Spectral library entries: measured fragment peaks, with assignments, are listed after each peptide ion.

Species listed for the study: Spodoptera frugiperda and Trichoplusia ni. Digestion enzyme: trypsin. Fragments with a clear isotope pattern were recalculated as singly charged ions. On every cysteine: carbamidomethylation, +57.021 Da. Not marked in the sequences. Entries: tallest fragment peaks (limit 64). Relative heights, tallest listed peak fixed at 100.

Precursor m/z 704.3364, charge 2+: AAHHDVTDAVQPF
110.0716 6 imm. H
120.0810 6 imm. F
126.0551 7
127.0867 3
129.1024 3
136.0759 3
147.1127 2
155.0816 4
166.0863 12 y(1)
167.0799 3
167.1179 3
171.1129 3
175.1190 6
181.0967 3
183.1492 6
185.0921 4
195.1130 4
208.1079 3
209.0905 4
211.1439 3
212.1029 6
213.0870 25
253.0934 3
263.1390 95 y(2)
270.1084 24
274.1872 9
275.1254 3
280.1404 7 b(3)
281.1222 3
299.1358 5
337.1864 5
367.1613 2
373.1864 7 y(3)-H2O
383.1912 7
389.2056 5 a(4)
417.1989 6 b(4)
444.2819 8
504.2523 25
520.2767 3
532.2255 12 b(5)
568.2358 3
603.3033 3 a(6)
619.2787 7
631.2947 12 b(6)
633.3203 3
639.2696 3
714.3313 4 b(7)-H2O
732.3520 6
748.3499 4
829.4154 28
829.4236 12
847.3687 30 b(8)
849.3909 3
890.4130 6 a(9)
900.3956 4 b(9)-H2O
909.4464 3
918.4055 36 b(9)
926.4689 95
989.4823 3 a(10)
996.4628 3
1005.5084 3
1017.4751 13 b(10)
1023.5217 100
1145.5339 7 b(11)
Confidence: secure

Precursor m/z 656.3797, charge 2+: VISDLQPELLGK
110.0716 13
120.0810 19
129.0662 4
129.1024 16 y(1)-H2O
130.0864 9 y(1)-NH3
133.0432 3
136.0758 25
145.0609 4
147.1128 17 y(1)
157.1335 3
169.0971 5
173.1286 4
175.1196 10
183.1492 3
185.1650 100 a(2)
186.0875 3
186.1235 4 y(2)-H2O
187.1080 4 y(2)-NH3
195.0882 9
197.1286 3
198.0584 16
201.1236 9
202.0824 18
203.0661 4
204.1344 13 y(2)
213.1598 28 b(2)
215.1390 5
217.1369 6
227.1025 11
229.1189 5
242.1500 9
243.1340 4
245.1247 6
260.1973 7
273.1192 15
274.1873 12
279.0827 13
294.1560 10
298.1403 4 internal ISD-H2O
316.1505 16 internal ISD
317.2182 11 y(3)
333.1867 4
338.1351 4
340.1867 24 internal PEL
376.1677 6
415.2185 7 b(4)
425.2771 4
430.3030 11 y(4)
444.2083 7 internal SDLQ
451.2178 4
453.2723 9 internal PELL
610.3406 5
699.3075 4
723.4253 8
766.4568 3
767.4360 10 y(7)-NH3
783.3876 4
795.4286 5
897.5563 6
920.4477 18
924.4670 5
1012.5724 3 y(9)
1033.5366 3
1099.6012 27 y(10)
Confidence: secure

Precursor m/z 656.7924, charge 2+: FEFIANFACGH
110.0716 21 imm. H
120.0810 100 imm. F
129.1024 14
130.0865 6
133.0436 2 imm. C(cam)
136.0757 15
143.1180 3
147.1128 9
156.0768 27 y(1)
157.1333 3 internal IA-CO
158.0921 3
169.1340 4
171.1123 2
173.1283 3
175.1190 14
183.0559 3
183.1493 15
185.1283 3 internal IA
185.1649 5
186.0901 10
187.1441 6
195.0889 3 y(2)-H2O
197.1284 9
199.1805 9
200.1392 6
201.1237 5
211.1441 10
213.0989 19 y(2)
213.1592 3
215.1388 8
219.1132 2 internal FA
227.1749 5
228.1347 3
229.1163 2
231.1151 3
233.1651 22 internal FI-CO
242.1503 4
245.1295 5
249.1234 45 a(2)
261.1598 8 internal FI
262.1191 5 internal NF
271.1759 3
277.1184 70 b(2)
310.2125 11
333.1553 7 internal ANF
370.1755 3
373.1285 23 y(3)
375.2275 2
404.1938 3 internal ANFA
424.1874 12 b(3)
428.2545 3
444.1651 15 y(4)
542.2932 4
591.2347 9 y(5)
639.3285 2
653.3231 3
671.3387 5
705.2778 8 y(6)
731.4130 2
776.3137 17 y(7)
871.4511 12
889.3987 4 y(8)
984.5313 4
1036.4644 2 y(9)
Confidence: secure